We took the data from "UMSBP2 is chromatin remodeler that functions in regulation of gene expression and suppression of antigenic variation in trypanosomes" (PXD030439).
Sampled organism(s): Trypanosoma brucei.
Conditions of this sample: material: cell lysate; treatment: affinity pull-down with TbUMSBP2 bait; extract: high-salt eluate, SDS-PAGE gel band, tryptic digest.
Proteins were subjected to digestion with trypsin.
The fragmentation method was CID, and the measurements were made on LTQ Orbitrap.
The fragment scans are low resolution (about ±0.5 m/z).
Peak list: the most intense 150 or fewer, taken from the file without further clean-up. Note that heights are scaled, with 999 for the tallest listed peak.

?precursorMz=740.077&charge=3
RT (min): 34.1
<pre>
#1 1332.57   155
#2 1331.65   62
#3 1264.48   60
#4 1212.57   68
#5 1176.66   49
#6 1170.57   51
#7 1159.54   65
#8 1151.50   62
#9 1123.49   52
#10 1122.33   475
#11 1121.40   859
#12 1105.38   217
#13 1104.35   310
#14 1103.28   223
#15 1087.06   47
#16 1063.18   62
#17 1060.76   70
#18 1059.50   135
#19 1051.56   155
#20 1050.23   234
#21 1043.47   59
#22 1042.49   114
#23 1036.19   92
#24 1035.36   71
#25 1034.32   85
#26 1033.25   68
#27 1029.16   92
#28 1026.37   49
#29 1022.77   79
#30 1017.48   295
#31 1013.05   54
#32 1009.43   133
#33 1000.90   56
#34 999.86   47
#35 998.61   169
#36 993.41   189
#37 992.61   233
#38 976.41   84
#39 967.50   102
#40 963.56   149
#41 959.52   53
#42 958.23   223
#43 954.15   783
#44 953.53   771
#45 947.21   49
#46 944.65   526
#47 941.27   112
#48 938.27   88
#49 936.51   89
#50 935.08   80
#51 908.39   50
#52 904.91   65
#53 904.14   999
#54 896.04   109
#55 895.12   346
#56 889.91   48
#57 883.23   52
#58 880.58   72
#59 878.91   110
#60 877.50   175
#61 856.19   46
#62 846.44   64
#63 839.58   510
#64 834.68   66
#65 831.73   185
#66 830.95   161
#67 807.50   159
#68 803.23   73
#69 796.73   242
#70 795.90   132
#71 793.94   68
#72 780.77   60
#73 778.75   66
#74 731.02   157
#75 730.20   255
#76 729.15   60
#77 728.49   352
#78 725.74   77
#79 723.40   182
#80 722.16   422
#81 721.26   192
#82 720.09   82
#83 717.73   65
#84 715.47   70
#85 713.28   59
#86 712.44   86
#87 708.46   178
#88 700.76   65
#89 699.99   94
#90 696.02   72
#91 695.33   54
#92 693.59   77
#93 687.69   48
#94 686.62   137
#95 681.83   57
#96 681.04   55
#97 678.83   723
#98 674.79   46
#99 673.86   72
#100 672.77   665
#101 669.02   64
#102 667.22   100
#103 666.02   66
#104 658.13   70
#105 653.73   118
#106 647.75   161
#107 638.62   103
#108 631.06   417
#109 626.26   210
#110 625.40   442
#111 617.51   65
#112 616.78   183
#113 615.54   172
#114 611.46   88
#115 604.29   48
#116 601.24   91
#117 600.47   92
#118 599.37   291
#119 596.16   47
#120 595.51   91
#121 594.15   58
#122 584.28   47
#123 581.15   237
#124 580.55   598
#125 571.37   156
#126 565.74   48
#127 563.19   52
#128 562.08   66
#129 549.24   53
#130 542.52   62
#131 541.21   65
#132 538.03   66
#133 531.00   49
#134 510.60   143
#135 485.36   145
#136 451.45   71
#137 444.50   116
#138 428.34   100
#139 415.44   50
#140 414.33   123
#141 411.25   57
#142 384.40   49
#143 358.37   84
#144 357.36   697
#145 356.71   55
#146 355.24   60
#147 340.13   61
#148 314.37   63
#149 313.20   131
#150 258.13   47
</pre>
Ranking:
1. ALQVESNSETPVHSLVIPGLK | almost certain
Modifications: none | Backbone bonds with an ion: 10 of 20 | Species: Trypanosoma brucei | Precursor neutral mass: 2217.209 Da | Residues the ladder does not order: A1-L2, N7-E9, P11-V12, H13-V16, P18-K21
Interpreted peaks:
  414.33 y4+
  963.56 y9+
  580.55 y11++
  631.06 y12++
  795.90 y15++
  839.58 y16++
  904.14 y17++
  953.53 y18++
  1017.48 y19++
  678.83 y19+++
  313.20 b3+
  541.21 b5+
  1059.50 b10+
  846.44 b16++